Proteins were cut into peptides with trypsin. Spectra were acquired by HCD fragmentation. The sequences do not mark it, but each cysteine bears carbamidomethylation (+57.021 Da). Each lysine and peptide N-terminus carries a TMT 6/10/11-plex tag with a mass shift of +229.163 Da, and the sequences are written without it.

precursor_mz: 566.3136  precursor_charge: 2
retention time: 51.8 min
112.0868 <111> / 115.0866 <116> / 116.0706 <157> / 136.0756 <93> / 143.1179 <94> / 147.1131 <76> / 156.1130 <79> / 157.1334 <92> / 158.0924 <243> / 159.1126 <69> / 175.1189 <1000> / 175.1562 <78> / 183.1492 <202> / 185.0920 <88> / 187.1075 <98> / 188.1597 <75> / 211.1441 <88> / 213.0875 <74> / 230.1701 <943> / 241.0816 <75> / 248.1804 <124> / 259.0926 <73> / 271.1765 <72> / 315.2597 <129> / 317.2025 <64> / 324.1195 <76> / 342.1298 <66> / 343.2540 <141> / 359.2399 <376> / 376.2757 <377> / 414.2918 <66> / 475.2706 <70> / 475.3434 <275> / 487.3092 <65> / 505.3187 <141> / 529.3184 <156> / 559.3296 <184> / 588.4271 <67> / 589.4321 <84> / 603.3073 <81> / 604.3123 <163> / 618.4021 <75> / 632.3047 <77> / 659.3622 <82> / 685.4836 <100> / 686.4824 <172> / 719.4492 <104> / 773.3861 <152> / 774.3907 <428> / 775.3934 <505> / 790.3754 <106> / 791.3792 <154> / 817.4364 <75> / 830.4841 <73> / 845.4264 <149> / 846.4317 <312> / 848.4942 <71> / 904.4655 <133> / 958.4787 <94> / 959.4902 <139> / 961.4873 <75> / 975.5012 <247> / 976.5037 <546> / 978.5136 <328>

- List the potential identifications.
  1) IADEDALR, 0.99

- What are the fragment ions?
  imm. R-NH3 (112.0868), y1-NH3 (158.0924), y1 (175.1189), whole tag (230.1701), y2-NH3 (271.1765), a1 (315.2597), b1 (343.2540), y3 (359.2399), b2 (414.2918), b3 (529.3184), y5 (603.3073), b5 (773.3861)